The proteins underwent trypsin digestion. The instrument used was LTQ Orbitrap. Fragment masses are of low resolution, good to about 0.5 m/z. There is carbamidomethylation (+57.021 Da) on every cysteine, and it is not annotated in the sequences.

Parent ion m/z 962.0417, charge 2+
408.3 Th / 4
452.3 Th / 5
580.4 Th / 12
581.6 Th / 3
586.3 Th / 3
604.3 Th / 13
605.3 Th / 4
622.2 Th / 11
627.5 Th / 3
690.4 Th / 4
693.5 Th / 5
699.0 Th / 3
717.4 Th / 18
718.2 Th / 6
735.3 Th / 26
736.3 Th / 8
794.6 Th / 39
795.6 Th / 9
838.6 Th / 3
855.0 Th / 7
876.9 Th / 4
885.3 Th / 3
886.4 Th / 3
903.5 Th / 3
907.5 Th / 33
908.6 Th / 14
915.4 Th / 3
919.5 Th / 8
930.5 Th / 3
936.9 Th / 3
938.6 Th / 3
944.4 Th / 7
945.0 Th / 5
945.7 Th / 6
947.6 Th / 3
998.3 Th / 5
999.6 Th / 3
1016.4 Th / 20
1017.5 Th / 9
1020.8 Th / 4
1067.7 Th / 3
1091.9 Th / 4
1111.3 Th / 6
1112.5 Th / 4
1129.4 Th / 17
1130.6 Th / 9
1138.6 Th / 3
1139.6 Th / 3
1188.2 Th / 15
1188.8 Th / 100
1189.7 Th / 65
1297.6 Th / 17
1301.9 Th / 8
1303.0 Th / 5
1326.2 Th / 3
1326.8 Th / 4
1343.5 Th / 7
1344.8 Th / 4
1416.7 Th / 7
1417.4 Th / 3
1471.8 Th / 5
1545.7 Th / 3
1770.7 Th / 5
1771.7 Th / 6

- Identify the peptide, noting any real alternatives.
  ITYEDLPAIITIQDAIK(+6)
Estimated probability: 0.99
Other candidates: n/a

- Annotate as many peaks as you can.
  y4	452.3
y5	580.4
b5-H2O	604.3
b5-H2O M+1	605.3
b5	622.2
y6	693.5
b6-H2O	717.4
b6-H2O M+1	718.2
b6	735.3
b6 M+1	736.3
y7	794.6
y7 M+1	795.6
y15++	855.0
b8-H2O	885.3
b8	903.5
y8	907.5
y8 M+1	908.6
b9	1016.4
b9 M+1	1017.5
b10	1129.4
b10 M+1	1130.6
y11	1188.8
y11 M+1	1189.7
y12	1301.9
y12 M+1	1303.0
b12	1343.5
y13	1416.7
b13	1471.8
y14	1545.7

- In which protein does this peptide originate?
  Xanthine dehydrogenase/oxidase (Xdh, Q00519), residues 690 to 706.

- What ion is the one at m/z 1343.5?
  The signal at m/z 1343.5 is annotated b12: the first 12 residues (ITYEDLPAIITI), charge 1+.

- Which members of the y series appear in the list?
  y4, y5, y6, y7, y8, y11, y12, y13, y14 and y15.